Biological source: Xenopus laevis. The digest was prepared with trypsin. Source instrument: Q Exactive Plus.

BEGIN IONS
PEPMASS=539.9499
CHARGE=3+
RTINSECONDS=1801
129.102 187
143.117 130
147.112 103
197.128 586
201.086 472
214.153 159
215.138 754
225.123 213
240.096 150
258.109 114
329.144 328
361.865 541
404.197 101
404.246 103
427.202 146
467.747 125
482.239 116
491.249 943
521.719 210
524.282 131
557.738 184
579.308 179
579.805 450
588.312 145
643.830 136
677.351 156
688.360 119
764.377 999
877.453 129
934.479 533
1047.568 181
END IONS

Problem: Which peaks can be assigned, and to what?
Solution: 129.102 (y1-H2O), 147.112 (y1), 201.086 (AE internal), 215.138 (a2), 225.123 (b2-H2O), 240.096 (EQ-H2O internal), 258.109 (EQ internal), 329.144 (AEQ internal), 404.246 (y3), 467.747 (y9++), 524.282 (y10++), 579.308 (y11-H2O++), 579.805 (y11-NH3++), 588.312 (y11++), 643.830 (y12-H2O++), 677.351 (y6), 688.360 (y13++), 764.377 (y7), 877.453 (y8), 934.479 (y9), 1047.568 (y10)

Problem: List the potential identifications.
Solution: ELAEQLGLSTGDKEK (prob. 0.99)

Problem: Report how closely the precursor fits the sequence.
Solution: The calculated m/z equals 539.9492; accordingly, the error equals +1.3 ppm.

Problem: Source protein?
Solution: Eukaryotic translation initiation factor 3 subunit G-A (eif3g-a, Q6DJI8), residues 168 to 182.

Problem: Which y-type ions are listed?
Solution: y1, y3, y6, y7, y8, y9, y10, y11 and y13.